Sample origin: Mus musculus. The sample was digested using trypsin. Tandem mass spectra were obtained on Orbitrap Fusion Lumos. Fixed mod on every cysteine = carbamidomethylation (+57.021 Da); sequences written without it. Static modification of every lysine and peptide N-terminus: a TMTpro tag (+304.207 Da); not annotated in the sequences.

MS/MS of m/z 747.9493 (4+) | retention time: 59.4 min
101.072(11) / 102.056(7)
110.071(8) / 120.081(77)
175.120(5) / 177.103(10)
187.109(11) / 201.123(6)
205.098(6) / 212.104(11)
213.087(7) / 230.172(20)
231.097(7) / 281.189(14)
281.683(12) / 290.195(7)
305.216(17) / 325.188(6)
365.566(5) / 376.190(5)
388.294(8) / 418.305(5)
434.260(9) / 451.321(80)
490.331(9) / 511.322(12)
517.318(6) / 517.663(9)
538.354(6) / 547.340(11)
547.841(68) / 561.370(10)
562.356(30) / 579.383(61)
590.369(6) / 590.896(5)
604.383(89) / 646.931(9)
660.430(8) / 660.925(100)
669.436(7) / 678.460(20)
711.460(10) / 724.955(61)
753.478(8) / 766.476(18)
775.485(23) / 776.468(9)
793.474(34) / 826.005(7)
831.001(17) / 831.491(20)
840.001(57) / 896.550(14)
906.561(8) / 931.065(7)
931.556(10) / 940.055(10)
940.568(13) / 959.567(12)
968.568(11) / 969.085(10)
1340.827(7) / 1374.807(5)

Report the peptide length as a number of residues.
It contains 18 residues.

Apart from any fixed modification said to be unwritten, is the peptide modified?
Nope.

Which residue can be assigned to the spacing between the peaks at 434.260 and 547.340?
Measured gap 113.080 versus residue mass 113.084: a match to leucine or isoleucine (L/I).

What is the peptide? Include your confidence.
ELKDLLQTELSGFLDVQK 90%

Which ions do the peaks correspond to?
451.321 y1 +K | 579.383 y2 +Q | 290.195 y2^2 | 678.460 y3 +V | 793.474 y4 +D | 906.561 y5 +L | 434.260 b1 +E | 547.340 b2 +L | 490.331 b3^2 +K | 547.841 b4^2 +D | 604.383 b5^2 +L | 660.925 b6^2 +L | 724.955 b7^2 +Q | 775.485 b8^2 +T | 840.001 b9^2 +E | 896.550 b10^2 +L | 940.055 b11^2 +S | 968.568 b12^2 +G | 561.370 y2-18 | 562.356 y2-17 | 281.683 y2-17^2 | 766.476 b8-18^2 | 831.001 b9-18^2 | 831.491 b9-17^2 | 931.065 b11-18^2 | 931.556 b11-17^2 | 959.567 b12-18^2 | 177.103 int GF-28 | 201.123 int LS | 205.098 int GF | 213.087 int TE-18 | 231.097 int TE | 376.190 int FLD | 101.072 imm Q | 102.056 imm E | 120.081 imm F | 305.216 cleaved tag

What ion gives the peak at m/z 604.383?
The m/z 604.383 peak is b5^2, meaning the first 5 residues (ELKDL), charge 2+.

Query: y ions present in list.
y1, y2, y3, y4 and y5.

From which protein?
Protein S100-A1 (S100a1, P56565), residues 33 to 50.